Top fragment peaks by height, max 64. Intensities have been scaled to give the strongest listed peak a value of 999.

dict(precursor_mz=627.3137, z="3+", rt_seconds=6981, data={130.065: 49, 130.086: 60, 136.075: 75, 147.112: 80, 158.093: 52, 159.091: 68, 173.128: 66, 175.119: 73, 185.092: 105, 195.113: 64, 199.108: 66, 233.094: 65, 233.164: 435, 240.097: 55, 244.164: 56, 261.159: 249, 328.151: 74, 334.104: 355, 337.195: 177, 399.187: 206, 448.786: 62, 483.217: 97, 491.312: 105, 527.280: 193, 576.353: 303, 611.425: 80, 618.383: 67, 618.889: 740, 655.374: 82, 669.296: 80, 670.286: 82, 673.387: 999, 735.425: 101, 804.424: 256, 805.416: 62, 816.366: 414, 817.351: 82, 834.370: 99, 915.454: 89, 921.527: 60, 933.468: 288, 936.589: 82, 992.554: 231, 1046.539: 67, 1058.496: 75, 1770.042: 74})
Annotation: y1 +K at 147.112, y6 at 673.387, y6^2+ at 337.195, y7 +M at 804.424, y8 +E at 933.468, y9 +I at 1046.539, b6 at 834.370, y1-NH3 at 130.086, y6-H2O at 655.374, y8-H2O at 915.454, b2-H2O at 240.097, b3-NH3^2+ at 185.092, b4-H2O at 483.217, b5-H2O at 669.296, b5-NH3 at 670.286, b6-H2O at 816.366, b6-NH3 at 817.351, b8-H2O at 1058.496, internal PT at 199.108, internal FI-CO at 233.164, internal FI at 261.159, internal PTE at 328.151, internal PTEA at 399.187, internal PTEAK at 527.280, immonium W at 159.091
Leading candidate: EQKDWFIEMPTEAKK
Certainty: probable
Modifications: none
Monoisotopic mass: 1878.9186 Da
Mass error: +0.4 ppm
Explained intensity: 61%
Cleavages seen: 5 of 14
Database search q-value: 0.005
Stretches of unproven order: E1-F6, P10-K14

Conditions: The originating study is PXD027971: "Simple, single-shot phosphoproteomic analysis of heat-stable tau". Species listed for the study: Macaca mulatta and Rattus norvegicus. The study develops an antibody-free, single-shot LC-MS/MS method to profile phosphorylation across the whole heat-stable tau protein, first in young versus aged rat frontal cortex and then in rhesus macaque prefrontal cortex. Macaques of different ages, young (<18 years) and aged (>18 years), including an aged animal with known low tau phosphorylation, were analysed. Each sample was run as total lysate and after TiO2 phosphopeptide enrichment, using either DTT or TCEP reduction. Recorded for this sample: material: dorsolateral prefrontal cortex; time: 7 years of age; age group: young; extract: heat-stable fraction, total lysate (unenriched). The digestion used trypsin. Which instrument? Q Exactive.